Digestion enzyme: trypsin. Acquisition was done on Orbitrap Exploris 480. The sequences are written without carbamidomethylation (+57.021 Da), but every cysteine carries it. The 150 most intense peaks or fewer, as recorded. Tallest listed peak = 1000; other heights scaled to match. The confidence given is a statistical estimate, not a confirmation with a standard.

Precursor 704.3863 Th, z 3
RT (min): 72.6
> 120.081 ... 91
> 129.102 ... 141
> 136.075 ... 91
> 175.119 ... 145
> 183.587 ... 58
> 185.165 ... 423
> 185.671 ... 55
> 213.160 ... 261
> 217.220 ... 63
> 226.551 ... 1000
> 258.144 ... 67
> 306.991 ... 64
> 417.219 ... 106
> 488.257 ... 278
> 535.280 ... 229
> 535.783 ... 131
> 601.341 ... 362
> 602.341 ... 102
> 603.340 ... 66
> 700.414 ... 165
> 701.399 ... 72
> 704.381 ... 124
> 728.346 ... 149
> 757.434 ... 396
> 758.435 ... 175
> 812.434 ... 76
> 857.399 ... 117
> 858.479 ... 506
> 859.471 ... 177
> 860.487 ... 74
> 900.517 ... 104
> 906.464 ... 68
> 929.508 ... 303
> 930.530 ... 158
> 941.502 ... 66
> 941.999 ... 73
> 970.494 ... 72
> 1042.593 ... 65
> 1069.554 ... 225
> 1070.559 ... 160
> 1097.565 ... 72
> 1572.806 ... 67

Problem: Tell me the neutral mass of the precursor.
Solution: Multiplying (m/z − 1.00728) by 3 gives a neutral mass of 2110.137 Da.

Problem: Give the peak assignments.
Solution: 175.119 = y1, 417.219 = y3, 488.257 = y4, 601.341 = y5, 700.414 = y6, 757.434 = y7, 858.479 = y8, 929.508 = y9, 1042.593 = y10, 213.160 = b2, 1069.554 = b10, 535.280 = b10 2+, 185.165 = a2, 258.144 = TGV internal, 535.783 = b10 2+ M+1, 602.341 = y5 M+1, 603.340 = y5 M+2, 758.435 = y7 M+1, 1070.559 = b10 M+1

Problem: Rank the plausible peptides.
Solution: VLEGDKGLQELATGVLANQR
ID confidence: almost certain, 99%